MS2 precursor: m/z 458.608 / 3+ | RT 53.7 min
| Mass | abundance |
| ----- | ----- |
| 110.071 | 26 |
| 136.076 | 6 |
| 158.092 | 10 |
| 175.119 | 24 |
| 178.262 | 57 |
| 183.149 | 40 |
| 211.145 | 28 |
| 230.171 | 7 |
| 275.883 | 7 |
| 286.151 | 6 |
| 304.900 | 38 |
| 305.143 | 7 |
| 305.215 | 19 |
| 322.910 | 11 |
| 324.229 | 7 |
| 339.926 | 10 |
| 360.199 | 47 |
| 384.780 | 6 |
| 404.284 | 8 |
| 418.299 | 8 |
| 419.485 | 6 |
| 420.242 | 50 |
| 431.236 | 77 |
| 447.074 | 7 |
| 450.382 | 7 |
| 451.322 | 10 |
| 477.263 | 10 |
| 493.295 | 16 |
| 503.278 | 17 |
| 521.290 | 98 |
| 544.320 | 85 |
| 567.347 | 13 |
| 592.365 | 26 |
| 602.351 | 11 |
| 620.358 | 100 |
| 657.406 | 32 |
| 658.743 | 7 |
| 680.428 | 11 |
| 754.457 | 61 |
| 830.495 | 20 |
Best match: [TMTpro]-DTVPLLAGGAR
Conf.: 0.99
Chemical formula: C54[13C]7H105N15[15N]2O18
Bonds covered: 8 of 10
From protein: Phosphoenolpyruvate carboxykinase [GTP], mitochondrial (Pck2, Q8BH04)
Residues: 118-128
Organism: Mus musculus
Neutral mass: 1372.802 Da
Order not shown by the fragments: G8-A10
Labelled peaks: 175.119: y1, 360.199: y4, 431.236: y5, 544.320: y6, 657.406: y7, 754.457: y8, 420.242: b1, 521.290: b2, 620.358: b3, 830.495: b5, 158.092: y1-NH3, 286.151: y3-NH3, 503.278: b2-H2O, 602.351: b3-H2O, 493.295: a2, 592.365: a3, 183.149: internal PL-CO, 211.145: internal PL, 324.229: internal PLL, 305.215: tag ion

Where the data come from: The specimen is from Mus musculus. Sample details: material: heart. Digestion of the proteins employed trypsin. Acquisition: HCD on Orbitrap Fusion Lumos.